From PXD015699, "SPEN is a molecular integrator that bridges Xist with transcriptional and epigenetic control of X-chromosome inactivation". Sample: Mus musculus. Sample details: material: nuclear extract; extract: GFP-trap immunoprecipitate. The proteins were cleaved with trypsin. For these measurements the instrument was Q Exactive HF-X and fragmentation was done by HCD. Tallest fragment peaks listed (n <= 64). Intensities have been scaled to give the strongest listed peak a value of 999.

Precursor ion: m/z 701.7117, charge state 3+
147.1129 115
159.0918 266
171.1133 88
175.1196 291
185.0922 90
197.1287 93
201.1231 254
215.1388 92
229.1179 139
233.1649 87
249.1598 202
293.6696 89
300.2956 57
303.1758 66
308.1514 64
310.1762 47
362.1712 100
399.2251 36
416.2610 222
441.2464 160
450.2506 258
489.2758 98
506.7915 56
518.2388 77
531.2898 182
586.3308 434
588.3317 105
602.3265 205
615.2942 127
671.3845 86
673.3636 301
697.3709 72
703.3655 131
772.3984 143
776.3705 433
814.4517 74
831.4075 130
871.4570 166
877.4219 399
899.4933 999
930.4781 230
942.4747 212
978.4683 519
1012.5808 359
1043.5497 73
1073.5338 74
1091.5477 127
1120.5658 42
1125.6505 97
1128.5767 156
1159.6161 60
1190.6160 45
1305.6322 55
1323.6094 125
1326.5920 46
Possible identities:
1) QTRLTAIDILTTCAADIQR (prob. 0.99)
Chemical formula: C88H155N27O30S | Calculated mass: 2102.1154 Da | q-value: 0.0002 | Taxon: Mus musculus | Measured neutral mass: 2102.113 Da | Residues whose order the peaks leave open: Q1-A6, I7-D8
Explained peaks:
  175.1196 y1
  197.1287 int. LT-18
  201.1231 int. ID-28
  215.1388 int. LT
  229.1179 int. ID
  303.1758 y2
  416.2610 y3
  441.2464 b8-18^2+
  450.2506 b8^2+
  506.7915 b9^2+
  531.2898 y4
  602.3265 y5
  671.3845 b6
  673.3636 y6
  776.3705 y7
  877.4219 y8
  899.4933 b8
  978.4683 y9
  1012.5808 b9
  1073.5338 y10-18
  1091.5477 y10
  1125.6505 b10
Looks chimeric with: GIIDLTNMPPTILVPHAGGTSTPPMDR/4 at m/z 701.11, with b2 171.1133, b4 399.2251, y4 518.2388, y5 615.2942, y13 1323.6094